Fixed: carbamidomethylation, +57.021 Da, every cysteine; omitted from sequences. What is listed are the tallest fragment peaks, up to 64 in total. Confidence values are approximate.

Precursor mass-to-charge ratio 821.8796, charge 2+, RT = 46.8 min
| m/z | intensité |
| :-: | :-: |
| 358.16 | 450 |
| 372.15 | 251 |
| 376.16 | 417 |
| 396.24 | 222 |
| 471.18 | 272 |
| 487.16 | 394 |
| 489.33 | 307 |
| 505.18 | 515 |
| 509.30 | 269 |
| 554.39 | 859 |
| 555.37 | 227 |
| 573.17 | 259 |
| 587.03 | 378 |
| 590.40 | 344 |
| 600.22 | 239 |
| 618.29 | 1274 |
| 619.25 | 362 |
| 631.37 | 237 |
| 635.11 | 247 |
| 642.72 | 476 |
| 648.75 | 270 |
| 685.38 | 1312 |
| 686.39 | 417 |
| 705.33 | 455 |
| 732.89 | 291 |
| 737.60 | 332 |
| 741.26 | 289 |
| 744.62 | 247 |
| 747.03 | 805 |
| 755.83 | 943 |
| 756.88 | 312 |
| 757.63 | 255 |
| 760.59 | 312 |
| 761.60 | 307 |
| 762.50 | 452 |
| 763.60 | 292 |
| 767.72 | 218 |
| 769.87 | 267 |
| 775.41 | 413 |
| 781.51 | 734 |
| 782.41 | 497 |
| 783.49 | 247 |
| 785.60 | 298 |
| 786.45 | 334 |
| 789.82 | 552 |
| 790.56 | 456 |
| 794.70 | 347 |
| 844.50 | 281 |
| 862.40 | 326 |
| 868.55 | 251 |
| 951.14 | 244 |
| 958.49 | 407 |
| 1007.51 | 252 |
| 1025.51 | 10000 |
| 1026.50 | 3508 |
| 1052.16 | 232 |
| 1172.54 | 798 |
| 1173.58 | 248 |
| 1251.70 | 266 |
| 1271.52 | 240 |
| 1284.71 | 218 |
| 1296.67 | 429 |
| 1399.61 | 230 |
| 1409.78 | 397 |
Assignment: LEDLM(+15.99)PENPSEQPK 0.90
Calculated mass: 1641.7556 Da
Precursor mass error: -6.7 ppm
Matched intensity: 54%
Bonds covered: 7 of 13
From protein: PDxFFG protein (mhp165, Q601N7)
Protein's organism: Mesomycoplasma hyopneumoniae
Precursor neutral mass: 1641.745 Da
Stretches of unproven order: L1-D3, P6-E7, P9-E11, P13-K14
Peak assignments: b3 358.16, y3 372.15, b4 471.18, b5-H2O 600.22, b5 618.29, b5 iso1 619.25, y6 685.38, y6 iso1 686.39, b7 844.50, b8 958.49, y9-H2O 1007.51, y9 1025.51, y9 iso1 1026.50, y10 1172.54, y10 iso1 1173.58, b11 1271.52, b12 1399.61

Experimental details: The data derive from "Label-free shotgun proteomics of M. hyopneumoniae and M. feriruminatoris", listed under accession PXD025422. The study's record names Mesomycoplasma hyopneumoniae 232 and Mycoplasma feriruminatoris. The sample: strain: 232; material: cells; medium: Hayflick medium without glucose with 0.5% sodium pyruvate; time: 48 h growth. Protein cleavage by trypsin. Run on LTQ Orbitrap Velos, fragmented with CID. Expect fragment mass errors of up to 0.5 m/z.